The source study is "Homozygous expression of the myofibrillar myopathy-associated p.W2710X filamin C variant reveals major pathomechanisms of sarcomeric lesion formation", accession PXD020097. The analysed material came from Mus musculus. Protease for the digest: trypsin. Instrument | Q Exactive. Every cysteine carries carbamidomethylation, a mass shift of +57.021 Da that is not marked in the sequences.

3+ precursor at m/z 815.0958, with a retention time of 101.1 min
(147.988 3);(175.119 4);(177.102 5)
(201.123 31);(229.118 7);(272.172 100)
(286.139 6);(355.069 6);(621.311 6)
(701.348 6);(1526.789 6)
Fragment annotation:
y(1): 175.119
y(2): 272.172
y(5): 621.311
y(12)(2+): 701.348
b(2): 229.118
b(3): 286.139
a(2): 201.123
Matches:
  DIGFNVAVLLTNLSEHVPHDPR 90%
Elemental formula: C109H171N31O33; Calculated monoisotopic mass: 2442.2656 Da; Error: +0.0 ppm; Bonds covered: 6 of 21; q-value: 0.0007; Source protein: Ryanodine receptor 1 (Ryr1, E9PZQ0); Position in protein: 4141-4162; Precursor neutral mass: 2442.266 Da; Order taken from the database: D1-I2, F4-L10, T11-V17, P18-D20